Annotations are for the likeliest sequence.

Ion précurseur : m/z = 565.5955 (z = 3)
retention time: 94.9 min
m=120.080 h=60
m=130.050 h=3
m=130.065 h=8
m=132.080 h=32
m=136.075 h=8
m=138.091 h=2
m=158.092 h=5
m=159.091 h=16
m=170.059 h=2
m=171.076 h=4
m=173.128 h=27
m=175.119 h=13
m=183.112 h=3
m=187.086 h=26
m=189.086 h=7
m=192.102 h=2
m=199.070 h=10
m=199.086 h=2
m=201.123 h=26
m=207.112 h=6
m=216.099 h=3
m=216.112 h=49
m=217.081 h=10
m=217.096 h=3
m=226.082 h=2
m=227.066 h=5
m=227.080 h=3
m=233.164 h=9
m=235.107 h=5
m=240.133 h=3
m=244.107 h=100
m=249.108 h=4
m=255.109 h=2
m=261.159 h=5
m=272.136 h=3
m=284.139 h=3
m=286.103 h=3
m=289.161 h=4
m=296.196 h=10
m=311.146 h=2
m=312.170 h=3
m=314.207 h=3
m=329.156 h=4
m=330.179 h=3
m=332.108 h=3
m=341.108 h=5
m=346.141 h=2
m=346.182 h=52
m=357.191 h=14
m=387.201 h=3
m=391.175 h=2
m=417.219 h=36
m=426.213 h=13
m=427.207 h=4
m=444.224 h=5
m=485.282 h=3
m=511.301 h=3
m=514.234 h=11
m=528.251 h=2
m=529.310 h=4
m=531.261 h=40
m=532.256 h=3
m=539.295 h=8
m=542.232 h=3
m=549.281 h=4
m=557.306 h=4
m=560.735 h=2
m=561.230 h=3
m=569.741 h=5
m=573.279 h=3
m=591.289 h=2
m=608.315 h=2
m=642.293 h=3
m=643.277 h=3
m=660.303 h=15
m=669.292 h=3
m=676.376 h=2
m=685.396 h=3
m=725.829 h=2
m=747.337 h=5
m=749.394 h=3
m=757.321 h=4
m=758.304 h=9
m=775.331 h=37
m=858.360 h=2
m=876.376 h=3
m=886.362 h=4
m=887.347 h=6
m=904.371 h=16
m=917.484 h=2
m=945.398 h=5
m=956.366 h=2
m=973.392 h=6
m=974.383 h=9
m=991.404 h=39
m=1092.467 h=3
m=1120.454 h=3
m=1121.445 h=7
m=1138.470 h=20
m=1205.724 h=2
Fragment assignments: 175.119 = y(1) | 289.161 = y(2) | 346.182 = y(3) | 417.219 = y(4) | 531.261 = y(5) | 660.303 = y(6) | 775.331 = y(7) | 904.371 = y(8) | 991.404 = y(9) | 1138.470 = y(10) | 569.741 = y(10)^2 | 244.107 = b(2) | 357.191 = b(3) | 444.224 = b(4) | 557.306 = b(5) | 158.092 = y(1)-NH3 | 272.136 = y(2)-NH3 | 329.156 = y(3)-NH3 | 514.234 = y(5)-NH3 | 642.293 = y(6)-H2O | 643.277 = y(6)-NH3 | 757.321 = y(7)-H2O | 758.304 = y(7)-NH3 | 886.362 = y(8)-H2O | 887.347 = y(8)-NH3 | 973.392 = y(9)-H2O | 974.383 = y(9)-NH3 | 1120.454 = y(10)-H2O | 1121.445 = y(10)-NH3 | 560.735 = y(10)-H2O^2 | 561.230 = y(10)-NH3^2 | 426.213 = b(4)-H2O | 539.295 = b(5)-H2O | 216.112 = a(2) | 529.310 = a(5) | 173.128 = internal LS-CO | 183.112 = internal LS-H2O | 189.086 = internal SE-CO | 199.070 = internal SE-H2O | 201.123 = internal LS | 207.112 = internal FS-CO | 217.081 = internal SE | 217.096 = internal FS-H2O | 233.164 = internal LF-CO | 235.107 = internal FS | 261.159 = internal LF | 296.196 = internal LSL-H2O | 314.207 = internal LSL | 332.108 = internal SES(+27.99) | 387.201 = internal WLS | 120.080 = imm(F) | 159.091 = imm(W)
Likeliest peptide: GWLSLFSES(+27.99)ENAGNR
Assignment confidence: 0.90
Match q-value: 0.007 | Precursor neutral mass: 1693.765 Da | Stretches of unproven order: G1-W2

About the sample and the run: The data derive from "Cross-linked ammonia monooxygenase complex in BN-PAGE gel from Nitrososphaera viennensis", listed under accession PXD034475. This one is from Nitrososphaera viennensis EN76. Digestion enzyme: trypsin. How were the spectra acquired? On Q Exactive HF, using HCD.